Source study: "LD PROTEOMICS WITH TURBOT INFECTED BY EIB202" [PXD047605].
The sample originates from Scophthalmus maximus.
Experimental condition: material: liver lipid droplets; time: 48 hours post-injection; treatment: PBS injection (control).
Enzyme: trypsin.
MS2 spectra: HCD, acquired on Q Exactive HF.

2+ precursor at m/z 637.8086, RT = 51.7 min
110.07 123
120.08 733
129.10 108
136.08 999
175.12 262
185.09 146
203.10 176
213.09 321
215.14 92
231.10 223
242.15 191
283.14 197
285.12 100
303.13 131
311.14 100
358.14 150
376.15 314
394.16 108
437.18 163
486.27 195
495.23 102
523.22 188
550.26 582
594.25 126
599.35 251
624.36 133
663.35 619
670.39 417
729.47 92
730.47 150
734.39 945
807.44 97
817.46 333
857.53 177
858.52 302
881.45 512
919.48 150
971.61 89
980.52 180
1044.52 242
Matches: {"ETYFAILM(ox)DR": "high"}
PTMs: oxidation on M8 | Calculated monoisotopic mass: 1273.6013 Da | Cleavages seen: 7 of 9 | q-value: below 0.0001 | Precursor neutral mass: 1273.603 Da | Residues whose order the peaks leave open: E1-T2, M8-D9
Assigned peaks: 120.08 F immonium | 136.08 Y immonium | 175.12 y1 | 203.10 a2 | 213.09 b2-H2O | 231.10 b2 | 283.14 internal-YF-CO | 311.14 internal-YF | 376.15 b3-H2O | 394.16 b3 | 437.18 y3 | 486.27 y4-CH4SO | 523.22 b4-H2O | 550.26 y4 | 594.25 b5-H2O | 599.35 y5-CH4SO | 663.35 y5 | 670.39 y6-CH4SO | 734.39 y6 | 817.46 y7-CH4SO | 881.45 y7 | 980.52 y8-CH4SO | 1044.52 y8